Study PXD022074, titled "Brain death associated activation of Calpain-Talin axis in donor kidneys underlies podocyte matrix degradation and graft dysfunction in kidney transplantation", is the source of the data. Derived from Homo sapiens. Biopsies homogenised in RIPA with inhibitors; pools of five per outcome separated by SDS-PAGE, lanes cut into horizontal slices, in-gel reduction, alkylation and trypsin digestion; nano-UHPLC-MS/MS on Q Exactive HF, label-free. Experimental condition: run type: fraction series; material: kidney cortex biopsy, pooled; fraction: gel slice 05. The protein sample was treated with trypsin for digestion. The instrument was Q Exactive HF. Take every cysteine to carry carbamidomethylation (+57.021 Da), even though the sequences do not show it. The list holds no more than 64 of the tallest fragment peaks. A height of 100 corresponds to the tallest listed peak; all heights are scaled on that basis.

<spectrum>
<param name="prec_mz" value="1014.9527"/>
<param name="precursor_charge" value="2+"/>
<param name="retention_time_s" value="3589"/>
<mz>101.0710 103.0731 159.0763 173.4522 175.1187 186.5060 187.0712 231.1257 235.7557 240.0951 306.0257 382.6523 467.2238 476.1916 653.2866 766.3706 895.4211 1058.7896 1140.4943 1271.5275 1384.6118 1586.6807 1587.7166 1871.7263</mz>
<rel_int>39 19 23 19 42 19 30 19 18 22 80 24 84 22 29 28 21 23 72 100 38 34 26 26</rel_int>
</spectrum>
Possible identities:
- DAQQTTLMNMEIADYER (0.99)
PTMs: none
Mass error: -1.0 ppm
Intensity explained: 59%
From protein: GRIP and coiled-coil domain-containing protein 2 (GCC2, Q8IWJ2)
Position in protein: 1151-1167
Protein's organism: Homo sapiens
Order not fixed by the main ion series: D1-A2, Q3-T6, N9-M10, A13-D14, Y15-E16
Interpreted peaks: [(101.0710, "imm. Q"), (159.0763, "a2"), (175.1187, "y1"), (187.0712, "b2"), (467.2238, "y3"), (653.2866, "y5"), (766.3706, "y6"), (895.4211, "y7"), (1140.4943, "y9"), (1271.5275, "y10"), (1384.6118, "y11")]